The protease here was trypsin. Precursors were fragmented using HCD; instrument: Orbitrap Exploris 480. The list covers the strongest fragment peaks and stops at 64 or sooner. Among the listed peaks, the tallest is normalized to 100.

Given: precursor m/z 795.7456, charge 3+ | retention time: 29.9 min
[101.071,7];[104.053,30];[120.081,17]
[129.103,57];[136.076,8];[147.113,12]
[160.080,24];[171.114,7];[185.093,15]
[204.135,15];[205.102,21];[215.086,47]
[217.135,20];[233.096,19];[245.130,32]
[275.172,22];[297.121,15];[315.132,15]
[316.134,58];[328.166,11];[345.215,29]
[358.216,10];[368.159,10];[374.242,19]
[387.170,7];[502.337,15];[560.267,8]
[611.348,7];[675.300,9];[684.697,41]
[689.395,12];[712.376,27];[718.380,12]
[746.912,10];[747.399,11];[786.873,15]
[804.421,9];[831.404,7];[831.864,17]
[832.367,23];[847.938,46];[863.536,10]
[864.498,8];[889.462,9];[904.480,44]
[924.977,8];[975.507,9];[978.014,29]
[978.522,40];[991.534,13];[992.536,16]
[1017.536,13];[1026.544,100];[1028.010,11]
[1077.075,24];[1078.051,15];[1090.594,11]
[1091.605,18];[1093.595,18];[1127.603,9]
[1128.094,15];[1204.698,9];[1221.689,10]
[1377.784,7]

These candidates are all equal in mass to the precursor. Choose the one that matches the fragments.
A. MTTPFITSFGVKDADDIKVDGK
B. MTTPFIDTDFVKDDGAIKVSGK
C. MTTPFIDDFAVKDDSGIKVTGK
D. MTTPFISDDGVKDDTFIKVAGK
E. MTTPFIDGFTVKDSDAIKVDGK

D = MTTPFISDDGVKDDTFIKVAGK. Count the b and y ions that match: 10 for A, 9 for B, 9 for C, 18 for D and 9 for E.

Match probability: 0.99
Explained peaks: 104.053 -> immonium M; 120.081 -> immonium F; 129.103 -> y1-H2O; 147.113 -> y1; 171.114 -> VA internal; 204.135 -> y2; 205.102 -> a2; 215.086 -> b2-H2O; 217.135 -> PF-CO internal; 233.096 -> b2; 245.130 -> PF internal; 275.172 -> y3; 316.134 -> b3-H2O; 358.216 -> PFI internal; 374.242 -> y4; 502.337 -> y5; 611.348 -> y11++; 675.300 -> PFISDD internal; 684.697 -> y19+++; 689.395 -> y13++; 718.380 -> y20+++; 746.912 -> y14++; 804.421 -> y15++; 847.938 -> y16++; 863.536 -> y8; 904.480 -> y17++; 978.014 -> y18++; 978.522 -> y18++ iso1; 1017.536 -> y19-H2O++; 1026.544 -> y19++; 1093.595 -> y10; 1221.689 -> y11; 1377.784 -> y13